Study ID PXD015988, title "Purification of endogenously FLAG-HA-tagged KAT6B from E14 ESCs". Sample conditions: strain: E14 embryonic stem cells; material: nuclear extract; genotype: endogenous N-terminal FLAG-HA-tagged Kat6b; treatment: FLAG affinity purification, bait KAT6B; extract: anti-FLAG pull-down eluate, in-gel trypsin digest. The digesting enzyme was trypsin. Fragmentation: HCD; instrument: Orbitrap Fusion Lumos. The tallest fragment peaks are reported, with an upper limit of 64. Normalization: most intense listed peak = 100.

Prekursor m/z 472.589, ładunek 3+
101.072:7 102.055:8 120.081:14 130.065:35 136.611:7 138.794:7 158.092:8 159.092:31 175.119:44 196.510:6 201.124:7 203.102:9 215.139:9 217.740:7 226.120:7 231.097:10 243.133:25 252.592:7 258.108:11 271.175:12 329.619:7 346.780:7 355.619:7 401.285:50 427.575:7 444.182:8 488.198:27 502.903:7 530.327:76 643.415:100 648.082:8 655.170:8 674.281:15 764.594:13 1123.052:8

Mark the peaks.
y1 +R = 175.119; y3 +IL = 401.285; y4 +E = 530.327; y5 +L = 643.415; b2 +TE = 231.097; b4 +QE = 488.198; b5 +W = 674.281; y1-NH3 = 158.092; y2-NH3 = 271.175; a2 = 203.102; LE-CO internal = 215.139; LE internal = 243.133; EQ internal = 258.108; immonium Q = 101.072; immonium E = 102.055; immonium W = 159.092

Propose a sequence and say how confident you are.
1. TEQEWVLEILR (confidence 0.99)

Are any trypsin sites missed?
No missed sites.

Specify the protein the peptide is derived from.
Nucleolar pre-ribosomal-associated protein 1 (Urb1, Q571H0), residues 1782 to 1792.

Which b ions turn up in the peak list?
b2, b4 and b5.

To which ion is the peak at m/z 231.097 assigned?
m/z 231.097 represents b2, namely the first 2 residues (TE), charge 1+.